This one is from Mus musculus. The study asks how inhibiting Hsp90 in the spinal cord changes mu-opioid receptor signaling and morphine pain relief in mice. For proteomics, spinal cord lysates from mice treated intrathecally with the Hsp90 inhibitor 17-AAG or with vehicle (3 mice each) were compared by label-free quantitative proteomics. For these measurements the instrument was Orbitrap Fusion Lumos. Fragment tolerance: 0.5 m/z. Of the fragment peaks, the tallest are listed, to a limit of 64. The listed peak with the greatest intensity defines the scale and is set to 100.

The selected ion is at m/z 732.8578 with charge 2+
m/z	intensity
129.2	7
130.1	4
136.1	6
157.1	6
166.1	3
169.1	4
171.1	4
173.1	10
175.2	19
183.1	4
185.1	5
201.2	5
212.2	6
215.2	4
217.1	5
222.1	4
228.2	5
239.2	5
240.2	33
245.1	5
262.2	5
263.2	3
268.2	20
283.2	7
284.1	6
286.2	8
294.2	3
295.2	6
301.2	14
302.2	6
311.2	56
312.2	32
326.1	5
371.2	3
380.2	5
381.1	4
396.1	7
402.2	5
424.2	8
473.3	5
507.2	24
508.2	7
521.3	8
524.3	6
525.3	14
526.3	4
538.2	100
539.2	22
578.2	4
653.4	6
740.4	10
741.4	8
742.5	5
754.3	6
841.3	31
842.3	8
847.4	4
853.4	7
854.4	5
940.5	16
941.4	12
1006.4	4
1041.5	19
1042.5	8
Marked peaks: 157.1: y1-H2O, 175.2: y1, 212.2: a2, 222.1: b2-H2O, 240.2: b2, 283.2: a3, 295.2: y2-NH3, 311.2: b3, 312.2: y2, 507.2: b5-H2O, 525.3: b5, 526.3: b5 M+1, 538.2: y4, 539.2: y4 M+1, 653.4: y5, 754.3: y6, 841.3: y7, 842.3: y7 M+1, 940.5: y8, 941.4: y8 M+1, 1006.4: b10-H2O, 1041.5: y9, 1042.5: y9 M+1
Proposed peptides: {"[Ammonia-loss]-QQALTVSTDPEHR": 0.99}
PTMs: ammonia loss on the N-terminus
Calculated mass: 1463.7005 Da
Intensity explained: 64%
Cleavages seen: 10 of 12
Taxon: Mus musculus
Observed mass: 1463.701 Da
Order taken from the database: Q1-Q2, P10-E11